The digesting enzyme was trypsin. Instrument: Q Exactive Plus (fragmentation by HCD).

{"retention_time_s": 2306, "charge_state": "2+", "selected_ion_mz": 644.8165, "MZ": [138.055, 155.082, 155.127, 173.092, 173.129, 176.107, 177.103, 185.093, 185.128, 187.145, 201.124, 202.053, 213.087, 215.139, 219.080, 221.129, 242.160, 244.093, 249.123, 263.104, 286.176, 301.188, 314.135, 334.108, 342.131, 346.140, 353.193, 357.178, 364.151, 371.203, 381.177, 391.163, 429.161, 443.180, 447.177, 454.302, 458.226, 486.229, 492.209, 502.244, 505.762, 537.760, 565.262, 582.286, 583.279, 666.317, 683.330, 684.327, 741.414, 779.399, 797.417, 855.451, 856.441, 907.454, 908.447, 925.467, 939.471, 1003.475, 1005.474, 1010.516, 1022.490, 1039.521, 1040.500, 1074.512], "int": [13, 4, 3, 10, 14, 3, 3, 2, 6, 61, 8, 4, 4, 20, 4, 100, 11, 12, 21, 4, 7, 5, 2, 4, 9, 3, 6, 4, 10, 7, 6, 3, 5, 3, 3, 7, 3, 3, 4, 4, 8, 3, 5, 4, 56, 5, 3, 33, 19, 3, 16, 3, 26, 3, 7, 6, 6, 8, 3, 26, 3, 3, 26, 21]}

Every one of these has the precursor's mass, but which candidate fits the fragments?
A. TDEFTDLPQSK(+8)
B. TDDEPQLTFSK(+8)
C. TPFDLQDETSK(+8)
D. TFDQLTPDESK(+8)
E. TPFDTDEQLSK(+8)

TFDQLTPDESK(+8), choice D. b and y ions matched to peaks: 2 for A, 2 for B, 2 for C, 12 for D and 2 for E.

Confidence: 90%
What each peak is: [(155.127, "y1"), (242.160, "y2"), (371.203, "y3"), (486.229, "y4"), (583.279, "y5"), (684.327, "y6"), (797.417, "y7"), (925.467, "y8"), (1040.500, "y9"), (249.123, "b2"), (364.151, "b3"), (492.209, "b4"), (353.193, "y3-H2O"), (666.317, "y6-H2O"), (779.399, "y7-H2O"), (907.454, "y8-H2O"), (908.447, "y8-NH3"), (1022.490, "y9-H2O"), (346.140, "b3-H2O"), (221.129, "a2"), (185.093, "int PD-CO"), (187.145, "int LT-CO"), (213.087, "int PD"), (215.139, "int LT"), (244.093, "int DQ"), (263.104, "int FD"), (314.135, "int TPD"), (342.131, "int PDE"), (357.178, "int DQL"), (391.163, "int FDQ"), (429.161, "int PDES"), (443.180, "int TPDE"), (458.226, "int DQLT")]